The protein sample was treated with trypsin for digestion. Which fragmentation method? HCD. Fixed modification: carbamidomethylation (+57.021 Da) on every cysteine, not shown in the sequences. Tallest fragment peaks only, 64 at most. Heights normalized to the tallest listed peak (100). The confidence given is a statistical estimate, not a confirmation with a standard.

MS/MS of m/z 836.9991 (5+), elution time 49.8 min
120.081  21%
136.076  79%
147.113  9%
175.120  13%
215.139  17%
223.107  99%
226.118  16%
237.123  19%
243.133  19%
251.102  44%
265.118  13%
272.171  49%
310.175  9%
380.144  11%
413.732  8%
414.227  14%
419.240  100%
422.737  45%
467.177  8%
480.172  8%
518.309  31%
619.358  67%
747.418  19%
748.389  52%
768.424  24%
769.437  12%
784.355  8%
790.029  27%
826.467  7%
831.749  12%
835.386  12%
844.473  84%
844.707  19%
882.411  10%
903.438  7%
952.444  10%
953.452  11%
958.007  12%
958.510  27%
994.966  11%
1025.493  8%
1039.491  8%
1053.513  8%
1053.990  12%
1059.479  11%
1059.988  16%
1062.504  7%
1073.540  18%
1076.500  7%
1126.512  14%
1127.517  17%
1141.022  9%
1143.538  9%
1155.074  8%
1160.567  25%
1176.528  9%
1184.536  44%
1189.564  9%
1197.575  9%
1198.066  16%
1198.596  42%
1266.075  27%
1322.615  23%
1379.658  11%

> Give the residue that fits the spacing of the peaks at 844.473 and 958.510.
Between the peaks lies a gap of 114.037, matching asparagine (N), for which the residue mass is 114.043.

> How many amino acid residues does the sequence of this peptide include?
The peptide is 35 residues long.

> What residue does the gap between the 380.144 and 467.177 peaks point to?
The residue mass of serine (S) is 87.032, which matches the gap of 87.033.

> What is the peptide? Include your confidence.
SYESQMVIRPHKSFDENGFDYLLTYSDNPQTVFPR - 0.99

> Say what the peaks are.
419.240 [y3], 223.107 [a2], 844.473 [y7], 136.076 [immonium Y], 619.358 [y5], 272.171 [y2], 422.737 [y7^2+], 251.102 [b2], 1184.536 [b20^2+], 518.309 [y4], 1266.075 [b21^2+], 958.510 [y8], 790.029 [b20^3+], 1160.567 [y10], 1322.615 [b22^2+], 120.081 [immonium F], 747.418 [y6], 237.123 [internal TY-28], 1073.540 [y9], 215.139 [internal LT], 226.118 [internal PQ], 414.227 [y7-17^2+], 265.118 [internal TY], 175.120 [y1], 953.452 [b24^3+], 380.144 [b3], 1143.538 [y10-17], 480.172 [internal YSDN], 413.732 [y7-18^2+], 467.177 [b4], 826.467 [y7-18], 903.438 [b15^2+]

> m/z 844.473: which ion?
m/z 844.473 is identified as y7, representing the last 7 residues (PQTVFPR), charge 1+.